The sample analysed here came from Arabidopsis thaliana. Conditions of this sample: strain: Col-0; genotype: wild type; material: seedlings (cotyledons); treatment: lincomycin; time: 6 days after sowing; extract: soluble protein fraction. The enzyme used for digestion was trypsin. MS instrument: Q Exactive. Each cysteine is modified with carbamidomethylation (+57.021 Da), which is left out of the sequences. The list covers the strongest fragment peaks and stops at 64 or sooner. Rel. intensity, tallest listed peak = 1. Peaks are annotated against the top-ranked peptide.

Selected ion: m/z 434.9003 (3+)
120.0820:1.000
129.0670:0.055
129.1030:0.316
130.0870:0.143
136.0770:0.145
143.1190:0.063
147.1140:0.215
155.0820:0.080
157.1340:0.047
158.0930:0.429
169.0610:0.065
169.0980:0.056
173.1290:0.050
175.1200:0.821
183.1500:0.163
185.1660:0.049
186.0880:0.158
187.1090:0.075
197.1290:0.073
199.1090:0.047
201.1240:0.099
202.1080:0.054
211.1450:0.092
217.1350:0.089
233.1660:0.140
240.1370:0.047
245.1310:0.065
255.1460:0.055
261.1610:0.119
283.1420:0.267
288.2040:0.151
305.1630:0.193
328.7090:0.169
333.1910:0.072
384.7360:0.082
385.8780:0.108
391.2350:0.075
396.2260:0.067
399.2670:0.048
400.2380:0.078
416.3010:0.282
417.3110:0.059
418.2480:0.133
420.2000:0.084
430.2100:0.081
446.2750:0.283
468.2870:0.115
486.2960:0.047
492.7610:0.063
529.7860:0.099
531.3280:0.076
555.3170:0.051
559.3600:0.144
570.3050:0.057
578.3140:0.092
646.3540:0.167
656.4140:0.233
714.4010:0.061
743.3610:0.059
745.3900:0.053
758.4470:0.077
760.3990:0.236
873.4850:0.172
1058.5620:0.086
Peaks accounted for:
m/z 147.1140: y1
m/z 416.3010: y3
m/z 531.3280: y4
m/z 646.3540: y5
m/z 760.3990: y6
m/z 873.4850: y7
m/z 1058.5620: y9
m/z 529.7860: y9 2+
m/z 578.3140: y10 2+
m/z 385.8780: y10 3+
m/z 245.1310: b2
m/z 430.2100: b4
m/z 129.1030: y1-H2O
m/z 130.0870: y1-NH3
m/z 492.7610: y8-NH3 2+
m/z 217.1350: a2
m/z 283.1420: int(PGQ)
m/z 396.2260: int(PGQL)
m/z 120.0820: imm. F
Leading candidate: FPGQLNS[Formyl]DLRK - fairly high, 90%
Mods: formylation on S7
Molecular formula: C57H91N17O18
Calculated monoisotopic mass: 1301.6728 Da
Precursor error: +4.8 ppm
Matched intensity: 41%
Backbone bonds with an ion: 8 of 10
Measured neutral mass: 1301.679 Da